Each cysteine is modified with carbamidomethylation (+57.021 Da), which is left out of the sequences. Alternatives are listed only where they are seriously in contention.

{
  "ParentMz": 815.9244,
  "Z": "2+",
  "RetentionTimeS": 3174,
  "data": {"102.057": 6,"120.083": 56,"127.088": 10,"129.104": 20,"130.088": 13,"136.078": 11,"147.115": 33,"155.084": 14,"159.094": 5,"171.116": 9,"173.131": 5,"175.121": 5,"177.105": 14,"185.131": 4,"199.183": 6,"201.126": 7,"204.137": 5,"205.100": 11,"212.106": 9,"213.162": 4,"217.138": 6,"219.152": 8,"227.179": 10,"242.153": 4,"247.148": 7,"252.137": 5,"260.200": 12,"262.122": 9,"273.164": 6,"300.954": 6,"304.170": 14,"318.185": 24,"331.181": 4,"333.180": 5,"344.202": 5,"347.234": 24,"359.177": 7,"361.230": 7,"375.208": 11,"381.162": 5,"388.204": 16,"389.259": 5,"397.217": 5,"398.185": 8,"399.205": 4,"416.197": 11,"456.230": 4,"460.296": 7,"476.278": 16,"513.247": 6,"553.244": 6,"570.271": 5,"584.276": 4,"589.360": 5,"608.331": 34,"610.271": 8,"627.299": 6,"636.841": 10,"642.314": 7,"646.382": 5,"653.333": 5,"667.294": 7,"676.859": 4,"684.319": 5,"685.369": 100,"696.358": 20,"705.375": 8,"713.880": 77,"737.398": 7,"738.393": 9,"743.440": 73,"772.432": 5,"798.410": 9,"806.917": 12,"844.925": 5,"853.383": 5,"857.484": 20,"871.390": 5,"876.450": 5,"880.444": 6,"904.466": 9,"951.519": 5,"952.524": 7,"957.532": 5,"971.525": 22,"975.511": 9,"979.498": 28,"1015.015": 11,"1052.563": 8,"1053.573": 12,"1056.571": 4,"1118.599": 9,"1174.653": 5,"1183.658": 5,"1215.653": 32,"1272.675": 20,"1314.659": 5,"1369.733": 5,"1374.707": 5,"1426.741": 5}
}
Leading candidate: GFGPGPFNNPGLESIK, probability 0.99
Monoisotopic mass: 1629.8151 Da; Mass error: +11.7 ppm; Explained intensity: 66%; Bonds covered: 14 of 15; Protein: Endolytic murein transglycosylase (mltG, A0A7Z8CXL3); Location: 328-343; Precursor neutral mass: 1629.834 Da; Residues whose order the peaks leave open: G1-F2
Peak annotations: y13++ 685.37, y14++ 713.88, y7 743.44, immonium F 120.08, y11++ 608.33, y1 147.12, y11 1215.65, y3 347.23, y9 971.53, y1-H2O 129.10, y8 857.48, y12 1272.68, y4 476.28, a5 388.20, a2 177.11, int. GP 155.08, y1-NH3 130.09, precursor-H2O++ 806.92, y2 260.20, b2 205.10, b5 416.20, y12++ 636.84, int. GP-CO 127.09, int. NP 212.11, y10 1118.60, int. GL 171.12, b3 262.12, b5-H2O 398.19, b4 359.18, b7-H2O 642.31, int. SI 201.13, immonium E 102.06, int. PGPFNN 627.30, int. PGLE 397.22, y13 1369.73, y6 646.38, int. PGP 252.14, int. PFNNP 570.27, b9-NH3 871.39, y5 589.36, y14 1426.74, int. SI-CO 173.13, a4 331.18, int. PGPF 399.21, y13-NH3++ 676.86

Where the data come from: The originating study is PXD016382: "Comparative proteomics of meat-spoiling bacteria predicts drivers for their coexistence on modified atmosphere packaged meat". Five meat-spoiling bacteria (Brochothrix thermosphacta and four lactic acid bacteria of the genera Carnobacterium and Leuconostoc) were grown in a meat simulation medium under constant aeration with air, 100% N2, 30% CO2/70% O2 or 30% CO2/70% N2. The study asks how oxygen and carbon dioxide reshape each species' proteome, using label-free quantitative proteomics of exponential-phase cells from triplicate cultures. Experimental condition: material: bacterial cells; medium: meat simulation medium; time: exponential growth phase. The sample was digested using trypsin. Fragmentation by HCD; spectra measured on Q Exactive HF-X.